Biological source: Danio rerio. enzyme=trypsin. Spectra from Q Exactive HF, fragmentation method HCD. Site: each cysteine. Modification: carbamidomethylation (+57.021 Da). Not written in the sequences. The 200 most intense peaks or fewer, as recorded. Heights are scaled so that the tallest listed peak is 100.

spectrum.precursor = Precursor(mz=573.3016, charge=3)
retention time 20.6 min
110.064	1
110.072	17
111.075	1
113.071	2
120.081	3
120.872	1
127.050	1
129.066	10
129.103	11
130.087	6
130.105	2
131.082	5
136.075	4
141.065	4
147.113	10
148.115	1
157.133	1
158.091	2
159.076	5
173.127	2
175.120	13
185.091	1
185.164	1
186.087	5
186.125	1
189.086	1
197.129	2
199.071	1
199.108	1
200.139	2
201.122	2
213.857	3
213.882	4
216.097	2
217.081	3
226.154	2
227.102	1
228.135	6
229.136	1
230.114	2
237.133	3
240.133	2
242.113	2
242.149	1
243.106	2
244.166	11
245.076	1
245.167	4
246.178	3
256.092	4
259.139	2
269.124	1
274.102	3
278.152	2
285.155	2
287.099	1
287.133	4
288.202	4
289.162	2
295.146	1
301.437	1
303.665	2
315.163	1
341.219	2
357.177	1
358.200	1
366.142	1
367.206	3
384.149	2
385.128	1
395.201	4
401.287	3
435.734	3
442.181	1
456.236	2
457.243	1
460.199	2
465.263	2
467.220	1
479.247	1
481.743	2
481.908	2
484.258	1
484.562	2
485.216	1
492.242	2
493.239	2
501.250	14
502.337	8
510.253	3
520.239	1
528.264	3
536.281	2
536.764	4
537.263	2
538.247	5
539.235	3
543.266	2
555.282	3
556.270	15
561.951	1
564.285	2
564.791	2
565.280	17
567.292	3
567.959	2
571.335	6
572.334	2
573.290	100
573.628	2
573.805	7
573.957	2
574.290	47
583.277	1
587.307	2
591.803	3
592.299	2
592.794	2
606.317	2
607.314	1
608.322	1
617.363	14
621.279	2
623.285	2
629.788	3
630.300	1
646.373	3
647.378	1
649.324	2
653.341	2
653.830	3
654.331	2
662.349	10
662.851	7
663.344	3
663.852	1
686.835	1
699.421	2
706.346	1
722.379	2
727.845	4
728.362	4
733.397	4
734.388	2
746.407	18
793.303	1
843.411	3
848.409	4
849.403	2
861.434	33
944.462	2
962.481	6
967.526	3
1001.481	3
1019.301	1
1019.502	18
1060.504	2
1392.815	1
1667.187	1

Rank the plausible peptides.
GTVHPELNHSGELTVK
Posterior probability: 99%

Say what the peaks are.
110.072 -> imm H; 111.075 -> imm H isotope; 129.103 -> y1-H2O; 130.087 -> y1-NH3; 130.105 -> y1-H2O isotope; 131.082 -> a2; 141.065 -> b2-H2O; 147.113 -> y1; 148.115 -> y1 isotope; 159.076 -> b2; 240.133 -> b3-H2O; 246.178 -> y2; 256.092 -> int(SGE-H2O); 274.102 -> int(SGE); 357.177 -> int(ELN); 358.200 -> y7-H2O^2; 367.206 -> y7^2; 395.201 -> b4; 435.734 -> y8^2; 493.239 -> b9^2; 536.764 -> b10^2; 537.263 -> b10^2 isotope; 556.270 -> b11-H2O^2; 565.280 -> b11^2; 567.292 -> prec-H2O^3; 571.335 -> y5-H2O; 572.334 -> y5-H2O isotope; 621.279 -> b12-NH3^2; 629.788 -> b12^2; 646.373 -> y6; 647.378 -> y6 isotope; 653.341 -> y12-H2O^2; 653.830 -> y12-NH3^2; 654.331 -> y12-NH3^2 isotope; 662.349 -> y12^2; 662.851 -> y12^2 isotope; 722.379 -> y13-NH3^2; 727.845 -> b14-H2O^2; 733.397 -> y7; 734.388 -> b7; 848.409 -> b8

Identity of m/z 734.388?
That's b7 at m/z 734.388, in other words the first 7 residues (GTVHPEL), charge 1+.

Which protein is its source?
Very long-chain specific acyl-CoA dehydrogenase, mitochondrial (acadvl, A0AB32TU96), residues 528 to 543.

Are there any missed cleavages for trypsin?
No missed sites.

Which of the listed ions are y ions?
y1, y2, y6, y7, y8 and y12.